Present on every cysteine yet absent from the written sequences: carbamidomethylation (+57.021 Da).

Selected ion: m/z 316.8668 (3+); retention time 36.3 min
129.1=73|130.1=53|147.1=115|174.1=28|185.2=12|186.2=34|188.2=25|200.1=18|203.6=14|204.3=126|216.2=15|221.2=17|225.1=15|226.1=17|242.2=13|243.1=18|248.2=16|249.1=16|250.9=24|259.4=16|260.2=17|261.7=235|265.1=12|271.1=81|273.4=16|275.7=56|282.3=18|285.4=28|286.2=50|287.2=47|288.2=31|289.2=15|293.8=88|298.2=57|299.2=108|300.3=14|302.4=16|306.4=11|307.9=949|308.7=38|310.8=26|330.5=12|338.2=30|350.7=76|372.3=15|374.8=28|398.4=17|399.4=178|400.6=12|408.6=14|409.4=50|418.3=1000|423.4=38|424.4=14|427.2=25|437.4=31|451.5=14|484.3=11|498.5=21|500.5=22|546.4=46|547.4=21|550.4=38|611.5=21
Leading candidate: ISHLVLTR(+10) (possible); or ISHIVLTR(+10) (possible)
Precursor neutral mass: 947.579 Da
Assignments for the leading candidate: 286.2 y2; 399.4 y3; 498.5 y4; 611.5 y5; 374.8 y6++; 418.3 y7++; 338.2 b3; 550.4 b5; 275.7 b5++

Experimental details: In terms of species, the sample is from Staphylococcus aureus subsp. aureus str. Newman. Protease used: trypsin. Note that fragmentation was by CID. Fragments were measured at unit resolution, so match them within 0.5 m/z.